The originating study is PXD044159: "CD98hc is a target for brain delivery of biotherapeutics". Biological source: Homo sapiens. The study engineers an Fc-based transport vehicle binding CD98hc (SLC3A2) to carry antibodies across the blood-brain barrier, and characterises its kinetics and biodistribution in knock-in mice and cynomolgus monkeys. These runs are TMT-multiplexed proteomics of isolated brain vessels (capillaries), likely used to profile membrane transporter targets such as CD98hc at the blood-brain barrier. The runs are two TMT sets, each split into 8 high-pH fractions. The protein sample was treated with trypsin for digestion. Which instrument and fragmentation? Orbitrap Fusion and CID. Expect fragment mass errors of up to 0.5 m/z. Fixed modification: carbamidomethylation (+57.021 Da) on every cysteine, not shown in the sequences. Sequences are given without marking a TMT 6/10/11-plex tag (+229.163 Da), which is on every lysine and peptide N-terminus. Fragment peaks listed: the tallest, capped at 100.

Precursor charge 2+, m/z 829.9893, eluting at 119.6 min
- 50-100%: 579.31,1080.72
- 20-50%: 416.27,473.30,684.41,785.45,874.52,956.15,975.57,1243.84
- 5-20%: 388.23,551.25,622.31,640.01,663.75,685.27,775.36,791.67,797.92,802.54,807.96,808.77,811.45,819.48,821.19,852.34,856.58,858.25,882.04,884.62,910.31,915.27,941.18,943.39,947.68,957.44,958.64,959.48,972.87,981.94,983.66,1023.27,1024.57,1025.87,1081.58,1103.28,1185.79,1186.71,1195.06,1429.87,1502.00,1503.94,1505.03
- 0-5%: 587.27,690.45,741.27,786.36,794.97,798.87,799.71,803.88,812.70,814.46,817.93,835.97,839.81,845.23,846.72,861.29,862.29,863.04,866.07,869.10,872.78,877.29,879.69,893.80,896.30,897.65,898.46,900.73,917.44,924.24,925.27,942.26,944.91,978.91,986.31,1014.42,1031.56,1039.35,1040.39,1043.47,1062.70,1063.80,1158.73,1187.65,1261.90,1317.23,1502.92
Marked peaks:
y2 +PK: 473.30
y4 +PN: 684.41
y5 +T: 785.45
y6 +V: 884.62
y7 +V: 983.66
y8 +P: 1080.72
y9 +Y: 1243.84
y9^2: 622.31
b1 +W: 416.27
b2 +Y: 579.31
b4 +PV: 775.36
b5 +V: 874.52
b6 +T: 975.57
b8 +PN: 1186.71
y8-H2O: 1062.70
b5-H2O: 856.58
a1: 388.23
a2: 551.25
parent-H2O^2: 821.19
y4 isotope: 685.27
y5 isotope: 786.36
y8 isotope: 1081.58
b8 isotope: 1187.65
Call: WYPVVTPNPK
Confidence: 99%
Calculated monoisotopic mass: 1657.9598 Da
Precursor error: +2.6 ppm
Explained intensity: 54%
Bonds covered: 7 of 9
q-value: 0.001
Species: Homo sapiens